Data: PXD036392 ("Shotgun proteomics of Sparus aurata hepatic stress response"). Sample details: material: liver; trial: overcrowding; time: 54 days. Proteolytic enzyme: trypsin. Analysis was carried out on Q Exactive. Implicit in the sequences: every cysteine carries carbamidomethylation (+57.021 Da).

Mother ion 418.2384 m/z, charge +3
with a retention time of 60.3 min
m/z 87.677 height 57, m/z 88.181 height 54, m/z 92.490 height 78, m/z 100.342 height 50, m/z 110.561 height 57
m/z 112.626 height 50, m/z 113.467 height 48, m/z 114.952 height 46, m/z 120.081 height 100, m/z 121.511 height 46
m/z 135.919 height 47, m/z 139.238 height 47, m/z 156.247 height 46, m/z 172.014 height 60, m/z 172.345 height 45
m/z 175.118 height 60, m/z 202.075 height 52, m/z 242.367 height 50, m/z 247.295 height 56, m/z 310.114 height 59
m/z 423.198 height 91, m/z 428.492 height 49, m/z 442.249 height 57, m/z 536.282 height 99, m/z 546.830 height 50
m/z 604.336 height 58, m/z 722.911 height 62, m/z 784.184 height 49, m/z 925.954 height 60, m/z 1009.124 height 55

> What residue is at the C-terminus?
Residue: arginine (R).

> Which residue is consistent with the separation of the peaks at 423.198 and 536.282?
The residue mass of leucine or isoleucine (L/I) is 113.084, which matches the gap of 113.084.

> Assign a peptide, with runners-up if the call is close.
1) HGDLLILNTTR: 99%

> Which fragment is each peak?
175.118: y1; 604.336: y5; 310.114: b3; 423.198: b4; 536.282: b5

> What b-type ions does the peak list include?
b3, b4 and b5.

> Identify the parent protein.
Probable imidazolonepropionase (AMDHD1, A0A671WWB4), residues 388 to 398.

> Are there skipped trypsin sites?
No, none.